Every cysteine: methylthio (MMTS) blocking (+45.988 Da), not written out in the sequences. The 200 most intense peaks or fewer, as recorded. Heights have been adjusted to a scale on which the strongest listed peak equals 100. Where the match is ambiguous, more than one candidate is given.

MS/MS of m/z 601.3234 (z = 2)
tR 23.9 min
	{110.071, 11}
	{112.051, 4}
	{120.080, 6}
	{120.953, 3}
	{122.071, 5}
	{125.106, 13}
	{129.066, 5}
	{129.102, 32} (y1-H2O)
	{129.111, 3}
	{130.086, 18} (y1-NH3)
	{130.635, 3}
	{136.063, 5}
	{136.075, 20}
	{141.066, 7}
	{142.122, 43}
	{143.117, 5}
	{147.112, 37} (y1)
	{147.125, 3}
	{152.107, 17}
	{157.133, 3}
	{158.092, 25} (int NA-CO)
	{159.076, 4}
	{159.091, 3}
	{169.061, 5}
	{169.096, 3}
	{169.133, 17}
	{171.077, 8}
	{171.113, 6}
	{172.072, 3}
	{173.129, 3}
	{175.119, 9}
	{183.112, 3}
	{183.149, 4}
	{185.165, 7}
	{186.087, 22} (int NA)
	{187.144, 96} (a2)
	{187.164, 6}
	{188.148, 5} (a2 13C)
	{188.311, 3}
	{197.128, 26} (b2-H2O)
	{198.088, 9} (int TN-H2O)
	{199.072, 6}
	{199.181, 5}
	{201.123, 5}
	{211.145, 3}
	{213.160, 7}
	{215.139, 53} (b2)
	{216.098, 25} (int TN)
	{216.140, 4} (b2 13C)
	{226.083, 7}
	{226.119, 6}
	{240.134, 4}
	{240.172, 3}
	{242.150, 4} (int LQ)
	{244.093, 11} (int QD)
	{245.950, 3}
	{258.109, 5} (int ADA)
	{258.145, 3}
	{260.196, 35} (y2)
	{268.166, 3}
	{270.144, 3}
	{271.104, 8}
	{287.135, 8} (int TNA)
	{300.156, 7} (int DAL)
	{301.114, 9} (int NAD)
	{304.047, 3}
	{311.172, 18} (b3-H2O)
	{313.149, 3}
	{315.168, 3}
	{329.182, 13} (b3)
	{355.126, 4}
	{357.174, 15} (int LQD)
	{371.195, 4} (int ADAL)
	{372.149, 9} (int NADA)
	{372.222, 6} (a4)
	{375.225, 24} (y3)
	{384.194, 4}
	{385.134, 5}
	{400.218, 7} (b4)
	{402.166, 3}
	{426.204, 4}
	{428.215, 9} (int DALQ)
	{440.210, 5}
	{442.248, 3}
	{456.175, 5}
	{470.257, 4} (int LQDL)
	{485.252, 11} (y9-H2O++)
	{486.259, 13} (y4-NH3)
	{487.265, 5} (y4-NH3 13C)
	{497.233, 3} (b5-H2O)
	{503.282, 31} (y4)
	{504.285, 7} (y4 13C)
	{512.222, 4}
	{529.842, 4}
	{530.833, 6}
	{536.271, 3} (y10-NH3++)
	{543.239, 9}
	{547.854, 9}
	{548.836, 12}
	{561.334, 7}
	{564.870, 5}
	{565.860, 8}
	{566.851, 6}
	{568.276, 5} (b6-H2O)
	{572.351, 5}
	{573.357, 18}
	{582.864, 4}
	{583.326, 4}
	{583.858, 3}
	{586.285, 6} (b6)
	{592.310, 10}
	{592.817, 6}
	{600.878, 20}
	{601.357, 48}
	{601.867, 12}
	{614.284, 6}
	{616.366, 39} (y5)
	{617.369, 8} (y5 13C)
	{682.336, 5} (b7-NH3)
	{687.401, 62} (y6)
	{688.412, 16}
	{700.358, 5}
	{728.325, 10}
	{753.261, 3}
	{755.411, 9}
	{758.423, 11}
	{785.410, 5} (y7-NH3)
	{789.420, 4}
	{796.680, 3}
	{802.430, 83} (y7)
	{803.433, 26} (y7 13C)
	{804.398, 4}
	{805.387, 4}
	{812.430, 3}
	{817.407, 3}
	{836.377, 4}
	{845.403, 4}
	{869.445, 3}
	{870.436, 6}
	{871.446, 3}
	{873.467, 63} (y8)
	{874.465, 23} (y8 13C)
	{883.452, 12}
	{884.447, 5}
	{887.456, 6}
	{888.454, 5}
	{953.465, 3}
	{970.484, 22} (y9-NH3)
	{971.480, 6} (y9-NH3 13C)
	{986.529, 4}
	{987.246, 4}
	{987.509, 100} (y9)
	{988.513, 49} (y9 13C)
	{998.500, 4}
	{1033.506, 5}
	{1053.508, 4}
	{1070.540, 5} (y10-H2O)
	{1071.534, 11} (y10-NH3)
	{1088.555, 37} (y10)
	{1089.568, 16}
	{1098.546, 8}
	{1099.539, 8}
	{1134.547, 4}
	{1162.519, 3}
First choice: LTNADALQDLK
Assignment confidence: 99%
Modifications: none
Chemical formula: C51H88N14O19
Bonds covered: 10 of 10
Residues whose order the peaks leave open: none

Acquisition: The peptides come from proteins digested with trypsin. The mass spectrometer used was Orbitrap Exploris 480, with HCD as the fragmentation method.